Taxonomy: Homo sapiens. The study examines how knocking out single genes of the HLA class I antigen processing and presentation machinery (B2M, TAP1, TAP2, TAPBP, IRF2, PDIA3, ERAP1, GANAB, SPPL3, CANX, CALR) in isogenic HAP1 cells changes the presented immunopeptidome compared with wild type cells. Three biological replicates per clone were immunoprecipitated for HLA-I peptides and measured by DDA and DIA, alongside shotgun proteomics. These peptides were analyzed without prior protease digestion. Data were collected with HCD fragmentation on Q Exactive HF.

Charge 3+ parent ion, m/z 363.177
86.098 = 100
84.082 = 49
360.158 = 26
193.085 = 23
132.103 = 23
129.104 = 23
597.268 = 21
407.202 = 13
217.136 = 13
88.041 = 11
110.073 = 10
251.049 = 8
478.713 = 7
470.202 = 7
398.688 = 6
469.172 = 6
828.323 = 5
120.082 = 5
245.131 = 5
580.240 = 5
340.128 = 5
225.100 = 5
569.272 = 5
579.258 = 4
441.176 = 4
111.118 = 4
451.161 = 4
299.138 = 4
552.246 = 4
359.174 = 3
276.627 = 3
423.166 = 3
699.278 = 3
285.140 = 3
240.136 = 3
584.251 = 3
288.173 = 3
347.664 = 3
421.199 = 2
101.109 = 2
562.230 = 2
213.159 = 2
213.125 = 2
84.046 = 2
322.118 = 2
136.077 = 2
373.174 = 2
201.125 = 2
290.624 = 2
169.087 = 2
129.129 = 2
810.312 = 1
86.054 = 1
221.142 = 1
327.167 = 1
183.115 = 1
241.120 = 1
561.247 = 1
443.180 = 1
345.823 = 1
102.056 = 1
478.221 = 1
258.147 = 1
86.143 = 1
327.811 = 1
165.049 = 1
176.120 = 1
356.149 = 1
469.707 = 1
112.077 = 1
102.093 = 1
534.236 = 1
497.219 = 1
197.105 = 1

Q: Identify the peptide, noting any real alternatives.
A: {"KEDSHPFDL": 0.99}

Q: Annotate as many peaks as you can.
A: y1 at 132.103 | b2 at 258.147 | b3 at 373.174 | b5 at 597.268 | b5²⁺ at 299.138 | b6²⁺ at 347.664 | b7²⁺ at 421.199 | b8²⁺ at 478.713 | b2-H2O at 240.136 | b2-NH3 at 241.120 | b3-NH3 at 356.149 | b4-NH3 at 443.180 | b5-H2O at 579.258 | b5-NH3 at 580.240 | b5-NH3²⁺ at 290.624 | b8-H2O²⁺ at 469.707 | b8-NH3²⁺ at 470.202 | a1 at 101.109 | a5 at 569.272 | internal SH-CO at 197.105 | internal PF-CO at 217.136 | internal SH at 225.100 | internal PF at 245.131 | internal DSH-H2O at 322.118 | internal DSH at 340.128 | internal PFD at 360.158 | internal EDSH at 469.172 | internal HPFD at 497.219 | imm. E-H2O at 84.046 | imm. K-NH3 at 84.082 | imm. L/I at 86.098 | imm. D at 88.041 | imm. E at 102.056 | imm. H at 110.073 | imm. F at 120.082

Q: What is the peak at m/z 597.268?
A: m/z 597.268 is b5: the first 5 residues (KEDSH), charge 1+.

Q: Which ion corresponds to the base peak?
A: The m/z 86.098 peak is imm. L/I, meaning the immonium ion of leucine or isoleucine.